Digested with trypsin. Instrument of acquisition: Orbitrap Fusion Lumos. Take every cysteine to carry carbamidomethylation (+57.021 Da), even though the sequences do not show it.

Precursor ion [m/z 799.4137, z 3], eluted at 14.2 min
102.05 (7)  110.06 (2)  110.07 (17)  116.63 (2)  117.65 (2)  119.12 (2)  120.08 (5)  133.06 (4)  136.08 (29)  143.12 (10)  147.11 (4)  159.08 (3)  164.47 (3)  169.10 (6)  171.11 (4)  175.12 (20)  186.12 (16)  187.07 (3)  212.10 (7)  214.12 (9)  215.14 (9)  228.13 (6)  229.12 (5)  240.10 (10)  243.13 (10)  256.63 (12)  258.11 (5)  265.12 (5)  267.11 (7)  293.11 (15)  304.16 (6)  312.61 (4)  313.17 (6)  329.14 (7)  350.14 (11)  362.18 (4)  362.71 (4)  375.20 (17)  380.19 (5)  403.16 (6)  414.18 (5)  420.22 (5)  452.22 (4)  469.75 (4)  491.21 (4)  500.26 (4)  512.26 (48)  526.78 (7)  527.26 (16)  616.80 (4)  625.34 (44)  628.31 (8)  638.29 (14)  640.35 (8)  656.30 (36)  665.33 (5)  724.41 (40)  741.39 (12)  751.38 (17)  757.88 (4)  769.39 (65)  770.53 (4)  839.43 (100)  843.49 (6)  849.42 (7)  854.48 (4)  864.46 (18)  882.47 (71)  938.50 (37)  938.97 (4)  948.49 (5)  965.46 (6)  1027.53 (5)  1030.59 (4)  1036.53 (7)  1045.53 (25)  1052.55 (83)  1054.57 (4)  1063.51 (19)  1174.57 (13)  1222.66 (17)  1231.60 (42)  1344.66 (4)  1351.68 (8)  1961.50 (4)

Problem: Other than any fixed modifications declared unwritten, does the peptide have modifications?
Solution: None.

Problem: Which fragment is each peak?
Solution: 175.12 y1, 304.16 y2, 375.20 y3, 512.26 y4, 256.63 y4(2+), 625.34 y5, 313.17 y5(2+), 724.41 y6, 362.71 y6(2+), 839.43 y7, 420.22 y7(2+), 938.50 y8, 469.75 y8(2+), 1052.55 y9, 526.78 y9(2+), 1222.66 y11, 1351.68 y12, 757.88 y13(2+), 243.13 b2, 527.26 b4, 656.30 b5, 769.39 b6, 882.47 b7, 1045.53 b8, 1174.57 b9, 1231.60 b10, 1344.66 b11, 638.29 b5-18, 751.38 b6-18, 864.46 b7-18, 1027.53 b8-18, 102.05 a1, 215.14 a2, 628.31 a5, 741.39 a6, 143.12 int GI-28, 159.08 int EG-28, 171.11 int GI, 186.12 int NV-28, 187.07 int EG, 214.12 int NV, 228.13 int IN, 265.12 int YE-28, 267.11 int HE, 293.11 int YE, 329.14 int NVD, 350.14 int YEG, 362.18 int HEL-18, 380.19 int HEL, 110.07 Imm-H, 120.08 Imm-F, 136.08 Imm-Y

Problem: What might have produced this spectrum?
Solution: ELFHELIYEGINVDVIHAER
P(correct): 98%

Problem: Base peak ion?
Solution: Ion: y7. m/z: 839.43. Corresponds to the last 7 residues (DVIHAER), charge 1+.

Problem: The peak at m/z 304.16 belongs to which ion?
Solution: The ion y2 accounts for m/z 304.16: the last 2 residues (ER), charge 1+.

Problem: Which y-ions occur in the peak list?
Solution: y1, y2, y3, y4, y5, y6, y7, y8, y9, y11, y12 and y13.